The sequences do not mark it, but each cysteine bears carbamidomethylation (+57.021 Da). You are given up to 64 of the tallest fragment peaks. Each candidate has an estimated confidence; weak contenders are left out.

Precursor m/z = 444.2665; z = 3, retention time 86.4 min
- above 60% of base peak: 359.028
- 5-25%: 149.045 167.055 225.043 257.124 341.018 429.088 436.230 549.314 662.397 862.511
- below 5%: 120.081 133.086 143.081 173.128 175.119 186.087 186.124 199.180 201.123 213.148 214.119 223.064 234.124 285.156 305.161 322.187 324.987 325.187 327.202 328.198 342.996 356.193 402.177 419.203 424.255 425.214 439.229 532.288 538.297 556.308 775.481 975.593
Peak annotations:
* 120.081 = F immonium
* 143.081 = b2
* 175.119 = y1
* 257.124 = b3
* 285.156 = int ANV
* 305.161 = y2-NH3
* 322.187 = y2
* 327.202 = int NVI
* 328.198 = a4
* 356.193 = b4
* 419.203 = y3-NH3
* 436.230 = y3
* 532.288 = y4-NH3
* 538.297 = b6-H2O
* 549.314 = y4
* 556.308 = b6
* 662.397 = y5
* 775.481 = y6
* 862.511 = y7
* 975.593 = y8
Best match: AANVISLLLNFR
Est. probability: 0.99
Monoisotopic mass: 1329.7769 Da | Error: +0.6 ppm | Share of listed intensity explained: 34% | Backbone bonds with an ion: 10 of 11 | Protein: carnitine O-palmitoyltransferase (whd, Q9V3K9) | Protein positions: 272-283 | Precursor neutral mass: 1329.778 Da

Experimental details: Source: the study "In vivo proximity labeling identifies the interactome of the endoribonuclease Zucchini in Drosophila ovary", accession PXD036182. Sampled organism(s): Drosophila melanogaster. Experimental condition: material: ovary; genotype: transgenic Zucchini-TurboID; treatment: bait: Zucchini-TurboID; extract: streptavidin-enriched biotinylated peptides. The digestion used trypsin. Tandem mass spectra were obtained on Orbitrap Eclipse by means of HCD fragmentation.